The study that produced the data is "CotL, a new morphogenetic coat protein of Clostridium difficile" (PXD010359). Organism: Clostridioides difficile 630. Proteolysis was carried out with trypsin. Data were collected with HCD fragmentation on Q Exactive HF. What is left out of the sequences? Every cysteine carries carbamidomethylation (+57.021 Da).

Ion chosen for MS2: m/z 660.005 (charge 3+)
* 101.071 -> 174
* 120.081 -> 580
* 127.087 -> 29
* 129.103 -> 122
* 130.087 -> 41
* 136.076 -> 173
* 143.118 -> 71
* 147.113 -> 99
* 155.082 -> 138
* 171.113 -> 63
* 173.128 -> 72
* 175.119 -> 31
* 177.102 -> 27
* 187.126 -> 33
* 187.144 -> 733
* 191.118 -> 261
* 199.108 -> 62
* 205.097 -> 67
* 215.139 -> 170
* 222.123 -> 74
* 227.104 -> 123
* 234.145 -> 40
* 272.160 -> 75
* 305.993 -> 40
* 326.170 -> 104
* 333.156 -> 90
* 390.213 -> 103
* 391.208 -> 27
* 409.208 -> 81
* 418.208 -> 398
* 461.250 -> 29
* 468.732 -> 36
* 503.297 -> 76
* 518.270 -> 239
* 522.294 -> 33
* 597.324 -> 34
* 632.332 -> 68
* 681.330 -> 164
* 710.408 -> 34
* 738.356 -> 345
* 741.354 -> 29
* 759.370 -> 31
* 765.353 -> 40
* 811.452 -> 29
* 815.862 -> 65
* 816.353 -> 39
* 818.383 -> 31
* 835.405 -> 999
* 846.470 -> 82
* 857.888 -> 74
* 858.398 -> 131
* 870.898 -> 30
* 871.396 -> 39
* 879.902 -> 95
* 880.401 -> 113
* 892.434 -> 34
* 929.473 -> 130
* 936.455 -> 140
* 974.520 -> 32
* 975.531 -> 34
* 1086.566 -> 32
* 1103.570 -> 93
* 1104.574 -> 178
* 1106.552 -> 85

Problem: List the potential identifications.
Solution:
1. FGQPEVTLGITPGYGGTQR, probability 0.99

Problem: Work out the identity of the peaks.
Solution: y8 at 835.41, internal TL-CO at 187.14, imm(F) at 120.08, y8 2+ at 418.21, y7 at 738.36, y5 at 518.27, imm(Q) at 101.07, imm(Y) at 136.08, internal TL at 215.14, y6 at 681.33, y9 at 936.46, internal PG at 155.08, b9 at 929.47, internal PE at 227.10, internal PEV at 326.17, b3 at 333.16, y11 at 1106.55, y8-H2O 2+ at 409.21, internal TLG at 272.16, y4-H2O 2+ at 222.12, internal LG-CO at 143.12, b2 at 205.10, internal LG at 171.11, internal TP at 199.11, y9 2+ at 468.73, internal PEVTLG at 597.32, y8-NH3 at 818.38, y1 at 175.12, b7 at 759.37, internal PG-CO at 127.09, b7-H2O at 741.35, y4 at 461.25, a2 at 177.10

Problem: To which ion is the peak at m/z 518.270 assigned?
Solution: m/z 518.270 represents y5, namely the last 5 residues (GGTQR), charge 1+.

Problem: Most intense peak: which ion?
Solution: Peak at m/z 835.405, assigned y8: the last 8 residues (PGYGGTQR), charge 1+.

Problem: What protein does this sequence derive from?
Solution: Short-chain-enoyl-CoA hydratase (crt, P45361), residues 35 to 53 (not unique: other genes encoding it, 1).

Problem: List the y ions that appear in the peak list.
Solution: y1, y4, y5, y6, y7, y8, y9 and y11.